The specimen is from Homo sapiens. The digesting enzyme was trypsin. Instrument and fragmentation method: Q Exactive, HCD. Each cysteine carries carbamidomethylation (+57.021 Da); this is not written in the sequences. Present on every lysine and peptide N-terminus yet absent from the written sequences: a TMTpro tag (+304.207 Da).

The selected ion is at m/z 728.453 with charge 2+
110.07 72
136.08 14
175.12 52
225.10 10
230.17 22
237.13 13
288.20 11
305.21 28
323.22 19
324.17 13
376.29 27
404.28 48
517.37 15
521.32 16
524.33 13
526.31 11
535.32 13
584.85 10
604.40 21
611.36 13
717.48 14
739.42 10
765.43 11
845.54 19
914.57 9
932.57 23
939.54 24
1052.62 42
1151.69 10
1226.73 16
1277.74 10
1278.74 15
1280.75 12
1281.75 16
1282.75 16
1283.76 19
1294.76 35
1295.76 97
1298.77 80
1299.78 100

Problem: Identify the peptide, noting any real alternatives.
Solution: VLSIQSHVIR, almost certain, 99%

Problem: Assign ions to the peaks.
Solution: immonium H = 110.07, y1 = 175.12, internal SH = 225.10, internal HV = 237.13, y2 = 288.20, whole tag = 305.21, internal SHV = 324.17, a1 = 376.29, b1 = 404.28, b2 = 517.37, y4 = 524.33, b7-H2O²⁺ = 526.31, b7²⁺ = 535.32, b8²⁺ = 584.85, b3 = 604.40, y5 = 611.36, b4 = 717.48, y6 = 739.42, b5 = 845.54, b6 = 932.57, y8 = 939.54, y9 = 1052.62

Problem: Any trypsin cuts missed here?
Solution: No site was missed.

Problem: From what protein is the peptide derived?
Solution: Pyridoxal kinase (PDXK, O00764), residues 7 to 16.

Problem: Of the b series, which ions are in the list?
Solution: b1, b2, b3, b4, b5, b6, b7 and b8.

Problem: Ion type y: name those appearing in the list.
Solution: y1, y2, y4, y5, y6, y8 and y9.